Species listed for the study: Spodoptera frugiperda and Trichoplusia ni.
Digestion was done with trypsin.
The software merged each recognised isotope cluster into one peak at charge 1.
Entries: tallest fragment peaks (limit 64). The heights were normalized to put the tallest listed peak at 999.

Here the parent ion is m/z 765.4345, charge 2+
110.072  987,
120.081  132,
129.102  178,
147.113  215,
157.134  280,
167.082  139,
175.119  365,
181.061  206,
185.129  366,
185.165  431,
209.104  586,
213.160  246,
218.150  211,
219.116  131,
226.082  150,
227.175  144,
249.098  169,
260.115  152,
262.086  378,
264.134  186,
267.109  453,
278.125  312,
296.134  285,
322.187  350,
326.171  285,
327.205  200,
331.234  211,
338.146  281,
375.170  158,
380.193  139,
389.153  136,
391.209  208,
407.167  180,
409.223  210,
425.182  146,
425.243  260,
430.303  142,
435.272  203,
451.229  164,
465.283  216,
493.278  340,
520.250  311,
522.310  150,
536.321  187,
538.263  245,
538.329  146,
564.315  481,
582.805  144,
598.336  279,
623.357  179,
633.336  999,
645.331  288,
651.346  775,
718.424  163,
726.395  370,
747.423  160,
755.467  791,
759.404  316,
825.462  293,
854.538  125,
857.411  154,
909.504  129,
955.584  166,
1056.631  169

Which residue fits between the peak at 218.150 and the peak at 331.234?
Gap of 113.084 observed, consistent with residue mass 113.084 for leucine or isoleucine (L/I).

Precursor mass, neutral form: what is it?
Taking the proton mass 1.00728 off the m/z and then multiplying by 2 gives 1528.854 Da.

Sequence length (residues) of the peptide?
It has 14 residues.

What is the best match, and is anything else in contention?
LVNM[+15.9949]TTVPEVVLAK
Est. probability: 99%
Competing matches: none close

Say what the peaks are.
y7: 755.47
a2: 185.17
b2: 213.16
y1: 147.11
y2: 218.15
y3: 331.23
b3: 327.21
y1-H2O: 129.10
y10: 1056.63
y9: 955.58
y4: 430.30
y8: 854.54

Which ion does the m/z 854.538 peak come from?
m/z 854.538, ion y8, the last 8 residues (VPEVVLAK), charge 1+.

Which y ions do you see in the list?
y1, y2, y3, y4, y7, y8, y9 and y10.